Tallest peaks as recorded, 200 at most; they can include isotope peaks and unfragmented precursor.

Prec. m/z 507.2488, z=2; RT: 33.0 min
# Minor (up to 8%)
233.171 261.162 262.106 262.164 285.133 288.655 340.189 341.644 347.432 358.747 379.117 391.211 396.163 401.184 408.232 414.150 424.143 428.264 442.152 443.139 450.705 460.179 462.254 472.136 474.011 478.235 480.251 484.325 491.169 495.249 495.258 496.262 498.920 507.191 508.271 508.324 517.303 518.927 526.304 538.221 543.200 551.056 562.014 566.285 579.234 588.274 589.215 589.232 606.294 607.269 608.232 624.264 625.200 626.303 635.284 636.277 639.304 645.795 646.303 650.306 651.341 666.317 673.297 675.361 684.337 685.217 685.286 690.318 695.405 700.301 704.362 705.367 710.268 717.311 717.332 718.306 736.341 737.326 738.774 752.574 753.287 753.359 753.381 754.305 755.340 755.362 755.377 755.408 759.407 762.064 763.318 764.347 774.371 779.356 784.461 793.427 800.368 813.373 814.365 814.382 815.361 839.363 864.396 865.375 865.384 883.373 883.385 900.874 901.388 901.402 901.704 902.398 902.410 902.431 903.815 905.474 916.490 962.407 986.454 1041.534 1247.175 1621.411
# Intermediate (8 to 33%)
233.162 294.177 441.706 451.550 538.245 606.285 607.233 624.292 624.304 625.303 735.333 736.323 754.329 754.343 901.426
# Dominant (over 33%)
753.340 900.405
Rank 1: LFEESNFK (almost certain)
Mods: none; Precursor error: -3.5 ppm; Intensity explained: 45%; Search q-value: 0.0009; Source protein: Potassium-transporting ATPase ATP-binding subunit (NEF87_001576, A0ABY6HPD0); Location: 174-181; Precursor neutral mass: 1012.483 Da; Residues whose order the peaks leave open: F7-K8
Interpreted peaks:
| m/z | ion |
|---|---|
| 294.177 | y2 |
| 408.232 | y3 |
| 495.258 | y4 |
| 624.304 | y5 |
| 753.340 | y6 |
| 900.405 | y7 |
| 450.705 | y7++ |
| 261.162 | b2 |
| 606.285 | b5 |
| 478.235 | y4-NH3 |
| 606.294 | y5-H2O |
| 607.269 | y5-NH3 |
| 735.333 | y6-H2O |
| 736.323 | y6-NH3 |
| 883.385 | y7-NH3 |
| 441.706 | y7-H2O++ |
| 588.274 | b5-H2O |
| 233.162 | a2 |
| 496.262 | y4 isotope |
| 625.303 | y5 isotope |
| 626.303 | y5 2nd isotope |
| 736.341 | y6-H2O isotope |
| 737.326 | y6-NH3 isotope |
| 901.402 | y7 isotope |
| 902.398 | y7 2nd isotope |

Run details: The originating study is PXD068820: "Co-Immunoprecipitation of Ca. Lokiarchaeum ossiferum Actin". The origin of the sample is Candidatus Lokiarchaeum ossiferum. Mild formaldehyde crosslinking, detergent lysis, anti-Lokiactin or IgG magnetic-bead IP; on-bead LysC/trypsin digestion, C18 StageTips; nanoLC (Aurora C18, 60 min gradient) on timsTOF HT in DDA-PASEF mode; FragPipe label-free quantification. Conditions of this sample: material: formaldehyde-crosslinked cell lysate; treatment: IgG beads (control); extract: immunoprecipitation, on-bead digest. The digestion used trypsin. Acquisition was done on timsTOF HT.